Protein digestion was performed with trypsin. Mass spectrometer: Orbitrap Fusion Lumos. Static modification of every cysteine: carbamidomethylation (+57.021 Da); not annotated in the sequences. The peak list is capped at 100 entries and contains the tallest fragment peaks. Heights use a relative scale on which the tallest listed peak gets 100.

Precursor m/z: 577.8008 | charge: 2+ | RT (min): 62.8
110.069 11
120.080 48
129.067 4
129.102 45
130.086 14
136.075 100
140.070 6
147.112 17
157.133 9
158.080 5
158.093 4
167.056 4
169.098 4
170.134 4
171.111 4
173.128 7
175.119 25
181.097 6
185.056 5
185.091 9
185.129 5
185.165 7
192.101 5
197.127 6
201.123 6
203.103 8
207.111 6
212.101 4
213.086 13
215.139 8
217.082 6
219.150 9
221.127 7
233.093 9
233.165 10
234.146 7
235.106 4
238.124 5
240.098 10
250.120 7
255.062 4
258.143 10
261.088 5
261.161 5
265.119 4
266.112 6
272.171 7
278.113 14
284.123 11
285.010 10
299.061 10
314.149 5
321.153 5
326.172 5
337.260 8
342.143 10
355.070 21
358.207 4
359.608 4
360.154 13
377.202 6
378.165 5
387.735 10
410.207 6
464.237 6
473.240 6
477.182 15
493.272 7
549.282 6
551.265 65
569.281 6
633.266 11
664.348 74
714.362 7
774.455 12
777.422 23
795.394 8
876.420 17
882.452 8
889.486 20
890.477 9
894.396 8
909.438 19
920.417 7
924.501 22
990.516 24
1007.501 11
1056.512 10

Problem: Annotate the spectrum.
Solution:
120.08: immonium F
129.10: y1-H2O
130.09: y1-NH3
147.11: y1
203.10: a2
213.09: b2-H2O
258.14: y2-H2O
360.15: b3-H2O
377.20: y3
378.17: b3
464.24: y4
473.24: b4-H2O
551.27: y5
569.28: precursor-NH3 2+
664.35: y6
924.50: y8

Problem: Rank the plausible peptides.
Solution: ETFLISSTEK [firm, 99%]

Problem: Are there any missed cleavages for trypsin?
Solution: No missed cleavages.

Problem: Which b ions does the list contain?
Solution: b3.